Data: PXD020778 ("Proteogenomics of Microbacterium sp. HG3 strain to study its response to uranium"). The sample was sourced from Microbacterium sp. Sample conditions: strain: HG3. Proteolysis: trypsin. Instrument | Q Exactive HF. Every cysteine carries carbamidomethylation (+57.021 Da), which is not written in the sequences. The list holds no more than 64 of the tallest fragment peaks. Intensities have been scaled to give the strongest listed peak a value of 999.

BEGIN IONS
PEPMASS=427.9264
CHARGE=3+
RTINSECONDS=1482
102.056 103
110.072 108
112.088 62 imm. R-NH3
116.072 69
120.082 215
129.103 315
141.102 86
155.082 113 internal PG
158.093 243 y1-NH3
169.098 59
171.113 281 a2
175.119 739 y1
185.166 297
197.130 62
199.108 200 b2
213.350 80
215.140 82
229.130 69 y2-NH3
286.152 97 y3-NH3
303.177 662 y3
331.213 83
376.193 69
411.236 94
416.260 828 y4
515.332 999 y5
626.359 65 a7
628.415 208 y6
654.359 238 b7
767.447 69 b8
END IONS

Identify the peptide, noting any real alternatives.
{"TPGGKNVLVIGAR": "secure, 99%"}

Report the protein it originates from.
Purine nucleoside phosphorylase (DC432_00340, A0A2T7WYP7, Microbacterium testaceum), residues 85 to 97; it is shared, with other genes numbering 2.

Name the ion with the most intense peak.
Peak m/z 515.332 -> y5: the last 5 residues (VIGAR), charge 1+.

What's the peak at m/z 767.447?
Assignment for m/z 767.447: b8, i.e. the first 8 residues (TPGGKNVL), charge 1+.

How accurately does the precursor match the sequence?
+0.7 ppm, based on a calculated m/z of 427.9261.